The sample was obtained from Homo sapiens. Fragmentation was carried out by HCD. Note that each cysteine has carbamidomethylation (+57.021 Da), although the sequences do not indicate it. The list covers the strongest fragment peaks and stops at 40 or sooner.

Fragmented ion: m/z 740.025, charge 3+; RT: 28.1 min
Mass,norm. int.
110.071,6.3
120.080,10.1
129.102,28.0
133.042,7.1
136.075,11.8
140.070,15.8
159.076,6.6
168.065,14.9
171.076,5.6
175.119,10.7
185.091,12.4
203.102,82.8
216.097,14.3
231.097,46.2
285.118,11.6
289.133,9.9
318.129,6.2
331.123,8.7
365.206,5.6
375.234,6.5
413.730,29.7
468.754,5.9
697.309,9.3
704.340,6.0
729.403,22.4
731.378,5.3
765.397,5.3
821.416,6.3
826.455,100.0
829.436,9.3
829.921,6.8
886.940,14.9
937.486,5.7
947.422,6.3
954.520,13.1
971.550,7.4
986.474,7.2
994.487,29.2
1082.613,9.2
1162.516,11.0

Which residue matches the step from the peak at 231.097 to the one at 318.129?
The gap is 87.032, which matches serine (S), residue mass 87.032.

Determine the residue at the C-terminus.
Residue: arginine (R).

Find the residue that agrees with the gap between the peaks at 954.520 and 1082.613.
Peak-to-peak difference 128.093; matches lysine (K), residue mass 128.095.

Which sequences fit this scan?
TESQDQSSLCKQPPAWSIR
P(correct): 99%

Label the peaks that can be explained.
175.119 is y1 | 375.234 is y3 | 729.403 is y6 | 365.206 is y6^2+ | 826.455 is y7 | 413.730 is y7^2+ | 954.520 is y8 | 1082.613 is y9 | 765.397 is y13^2+ | 886.940 is y15^2+ | 994.487 is y17^2+ | 231.097 is b2 | 318.129 is b3 | 937.486 is y8-NH3 | 468.754 is y8-H2O^2+ | 203.102 is a2 | 216.097 is internal SQ | 289.133 is internal CK | 331.123 is internal SQD | 133.042 is immonium C(cam)

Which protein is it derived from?
Selenoprotein P (SELENOP, P49908), residues 19 to 37.

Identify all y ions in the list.
y1, y3, y6, y7, y8, y9, y13, y15 and y17.

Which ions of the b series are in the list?
b2 and b3.